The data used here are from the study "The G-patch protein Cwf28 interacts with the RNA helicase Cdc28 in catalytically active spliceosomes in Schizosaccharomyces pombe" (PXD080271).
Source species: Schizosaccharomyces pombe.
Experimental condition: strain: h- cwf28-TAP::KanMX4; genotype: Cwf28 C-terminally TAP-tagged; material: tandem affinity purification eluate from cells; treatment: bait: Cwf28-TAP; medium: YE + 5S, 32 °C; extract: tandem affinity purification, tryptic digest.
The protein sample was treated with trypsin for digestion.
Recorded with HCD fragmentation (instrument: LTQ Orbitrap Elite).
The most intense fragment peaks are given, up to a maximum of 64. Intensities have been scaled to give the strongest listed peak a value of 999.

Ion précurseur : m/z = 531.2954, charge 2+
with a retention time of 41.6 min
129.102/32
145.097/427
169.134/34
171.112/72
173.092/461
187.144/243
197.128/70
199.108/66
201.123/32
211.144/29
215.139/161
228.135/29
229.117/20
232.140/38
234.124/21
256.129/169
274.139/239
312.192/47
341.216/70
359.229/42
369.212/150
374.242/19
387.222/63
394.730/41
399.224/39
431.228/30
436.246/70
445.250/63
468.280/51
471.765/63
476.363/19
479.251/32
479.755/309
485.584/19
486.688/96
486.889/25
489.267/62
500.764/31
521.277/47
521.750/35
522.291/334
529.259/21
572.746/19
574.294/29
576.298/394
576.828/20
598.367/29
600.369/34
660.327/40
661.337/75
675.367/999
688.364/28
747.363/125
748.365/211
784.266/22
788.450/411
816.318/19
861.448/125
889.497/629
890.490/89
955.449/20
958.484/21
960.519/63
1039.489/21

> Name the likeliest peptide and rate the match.
TATIVSDNLK [0.99]

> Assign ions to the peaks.
129.102 is y1-H2O; 145.097 is a2; 173.092 is b2; 187.144 is internal-TI-CO; 197.128 is internal-TI-H2O; 215.139 is internal-TI; 228.135 is internal-NL; 256.129 is b3-H2O; 274.139 is b3; 359.229 is a4; 369.212 is b4-H2O; 374.242 is y3; 387.222 is b4; 394.730 is y7(2+); 436.246 is y8-H2O(2+); 445.250 is y8(2+); 468.280 is b5-H2O; 471.765 is y9-H2O(2+); 489.267 is y4; 522.291 is precursor-H2O(2+); 576.298 is y5; 675.367 is y6; 788.450 is y7; 889.497 is y8
Probable co-eluting peptide: TPISGELEGR, 2+, precursor 529.78. Ions: 199.108 is b2; 232.140 is y2; 312.192 is b3; 399.224 is b4; 660.327 is y6; 747.363 is y7